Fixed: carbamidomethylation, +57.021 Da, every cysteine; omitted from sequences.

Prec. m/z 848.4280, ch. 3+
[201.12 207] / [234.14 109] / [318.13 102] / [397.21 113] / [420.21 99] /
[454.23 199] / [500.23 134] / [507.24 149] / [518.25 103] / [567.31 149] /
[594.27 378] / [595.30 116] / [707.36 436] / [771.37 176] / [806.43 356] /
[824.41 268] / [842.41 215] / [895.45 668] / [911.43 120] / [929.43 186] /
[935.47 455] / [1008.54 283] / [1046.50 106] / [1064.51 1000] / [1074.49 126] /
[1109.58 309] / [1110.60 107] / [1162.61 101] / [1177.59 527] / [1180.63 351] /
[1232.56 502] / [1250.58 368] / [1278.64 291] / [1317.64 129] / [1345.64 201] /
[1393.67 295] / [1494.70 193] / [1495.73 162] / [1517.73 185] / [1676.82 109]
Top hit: VEHYEIASYGTLATLAEQLGYSK (high)
PTMs: none
Precursor mass error: +1.2 ppm
Intensity explained: 48%
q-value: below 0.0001
Fragment assignments: 201.12 = a2, 234.14 = y2, 397.21 = y3, 454.23 = y4, 567.31 = y5, 771.37 = b6, 824.41 = y7, 842.41 = b7, 895.45 = y8, 911.43 = b8-18, 929.43 = b8, 1008.54 = y9, 1074.49 = b9-18, 1109.58 = y10, 1162.61 = y11-18, 1180.63 = y11, 1232.56 = b11-18, 1250.58 = b11, 1345.64 = b12-18, 1517.73 = b14-18
Probably mixed in: SLTDTLEEVLSSSGEK (2+, m/z 847.92): 420.21 = y4, 507.24 = y5, 518.25 = b5, 594.27 = y6, 707.36 = y7, 806.43 = y8, 935.47 = y9, 1064.51 = y10, 1177.59 = y11, 1278.64 = y12, 1393.67 = y13

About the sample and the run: Sample origin: Salmonella enterica subsp. enterica serovar Typhimurium str. 14028S. Sample details: strain: 14028s (NCTC 12023); genotype: wild type; material: whole cell lysate; treatment: growth temperature 20 °C; medium: LB medium. The protein sample was treated with trypsin for digestion. Mass spectrometer: Q Exactive.